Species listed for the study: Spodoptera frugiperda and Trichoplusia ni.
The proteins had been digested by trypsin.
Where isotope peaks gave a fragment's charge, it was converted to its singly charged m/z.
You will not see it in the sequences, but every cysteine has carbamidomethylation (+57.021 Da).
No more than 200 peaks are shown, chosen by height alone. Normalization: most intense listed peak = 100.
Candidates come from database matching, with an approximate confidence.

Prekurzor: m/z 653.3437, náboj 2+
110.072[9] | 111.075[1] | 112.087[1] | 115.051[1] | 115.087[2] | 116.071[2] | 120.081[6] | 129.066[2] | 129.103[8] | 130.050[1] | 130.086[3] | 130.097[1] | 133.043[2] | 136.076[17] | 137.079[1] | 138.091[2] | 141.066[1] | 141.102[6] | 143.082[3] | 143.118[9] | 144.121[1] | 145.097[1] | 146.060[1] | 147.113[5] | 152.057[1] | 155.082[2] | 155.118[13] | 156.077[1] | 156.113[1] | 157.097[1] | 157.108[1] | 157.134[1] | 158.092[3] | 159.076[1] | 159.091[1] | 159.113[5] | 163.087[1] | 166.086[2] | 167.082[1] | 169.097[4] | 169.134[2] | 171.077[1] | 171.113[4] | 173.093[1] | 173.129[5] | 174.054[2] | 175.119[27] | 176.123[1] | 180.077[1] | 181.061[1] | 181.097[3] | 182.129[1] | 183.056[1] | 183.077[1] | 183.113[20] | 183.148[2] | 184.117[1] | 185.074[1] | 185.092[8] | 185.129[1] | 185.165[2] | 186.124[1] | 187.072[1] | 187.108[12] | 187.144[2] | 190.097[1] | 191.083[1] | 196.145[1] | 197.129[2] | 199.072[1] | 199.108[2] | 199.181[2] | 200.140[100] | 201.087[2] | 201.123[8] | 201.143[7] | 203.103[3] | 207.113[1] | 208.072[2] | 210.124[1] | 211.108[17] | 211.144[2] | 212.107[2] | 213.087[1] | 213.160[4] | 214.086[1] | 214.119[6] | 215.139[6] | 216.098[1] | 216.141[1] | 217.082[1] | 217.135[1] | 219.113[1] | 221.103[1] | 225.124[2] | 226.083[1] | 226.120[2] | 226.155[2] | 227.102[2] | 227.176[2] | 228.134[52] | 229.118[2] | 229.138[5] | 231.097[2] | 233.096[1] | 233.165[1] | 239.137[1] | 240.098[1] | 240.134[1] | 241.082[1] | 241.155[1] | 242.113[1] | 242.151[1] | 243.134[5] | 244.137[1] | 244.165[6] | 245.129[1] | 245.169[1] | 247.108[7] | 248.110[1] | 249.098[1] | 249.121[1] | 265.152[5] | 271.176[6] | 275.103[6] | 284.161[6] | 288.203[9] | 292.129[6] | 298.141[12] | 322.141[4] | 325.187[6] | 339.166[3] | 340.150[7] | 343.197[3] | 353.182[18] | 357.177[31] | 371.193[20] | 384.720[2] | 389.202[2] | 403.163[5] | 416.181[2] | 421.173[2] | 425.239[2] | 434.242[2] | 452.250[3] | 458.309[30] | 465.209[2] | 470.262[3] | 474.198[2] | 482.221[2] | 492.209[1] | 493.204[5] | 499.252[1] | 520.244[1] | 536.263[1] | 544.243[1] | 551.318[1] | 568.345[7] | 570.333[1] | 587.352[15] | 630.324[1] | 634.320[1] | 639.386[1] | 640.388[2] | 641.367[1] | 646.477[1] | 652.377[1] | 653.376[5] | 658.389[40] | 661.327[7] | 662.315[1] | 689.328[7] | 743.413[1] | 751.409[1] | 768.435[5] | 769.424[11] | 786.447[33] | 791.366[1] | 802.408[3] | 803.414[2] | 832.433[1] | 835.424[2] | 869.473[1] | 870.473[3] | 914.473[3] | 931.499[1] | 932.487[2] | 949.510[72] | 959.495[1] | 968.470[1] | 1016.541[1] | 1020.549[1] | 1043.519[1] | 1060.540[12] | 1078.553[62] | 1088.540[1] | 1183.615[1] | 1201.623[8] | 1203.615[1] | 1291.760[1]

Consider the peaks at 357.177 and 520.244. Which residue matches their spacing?
The spacing of 163.067 matches tyrosine (Y), whose residue mass is 163.063.

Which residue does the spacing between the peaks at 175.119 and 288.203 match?
Between the peaks lies a gap of 113.084, matching leucine or isoleucine (L/I), for which the residue mass is 113.084.

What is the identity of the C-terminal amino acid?
Arginine (R).

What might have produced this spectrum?
- NLEYQAEGIIR (confidence 99%)

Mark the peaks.
175.119: y1 +R; 288.203: y2 +I; 458.309: y4 +GI; 587.352: y5 +E; 658.389: y6 +A; 786.447: y7 +Q; 949.510: y8 +Y; 1078.553: y9 +E; 228.134: b2 +NL; 357.177: b3 +E; 520.244: b4 +Y; 157.108: y1-18; 158.092: y1-17; 271.176: y2-17; 641.367: y6-17; 768.435: y7-18; 769.424: y7-17; 384.720: y7-18^2+; 931.499: y8-18; 932.487: y8-17; 1060.540: y9-18; 210.124: b2-18; 211.108: b2-17; 339.166: b3-18; 340.150: b3-17; 200.140: a2; 143.118: int. GI-28; 159.076: int. EG-28; 171.113: int. GI; 173.093: int. AE-28; 183.077: int. AE-18; 187.072: int. EG; 199.181: int. II-28; 201.087: int. AE; 215.139: int. LE-28; 225.124: int. LE-18; 227.176: int. II; 243.134: int. LE; 292.129: int. YQ; 371.193: int. AEGI; 403.163: int. EYQ-18; 421.173: int. EYQ; 492.209: int. EYQA; 112.087: Imm-R-17; 136.076: Imm-Y; 137.079: Imm-Y isotope; 144.121: int. GI-28 isotope; 176.123: y1 isotope; 201.143: a2 isotope; 216.141: int. LE-28 isotope; 229.138: b2 isotope; 244.137: int. LE isotope

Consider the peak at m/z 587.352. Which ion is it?
m/z 587.352 corresponds to y5, i.e. the last 5 residues (EGIIR), charge 1+.

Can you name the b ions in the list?
b2, b3 and b4.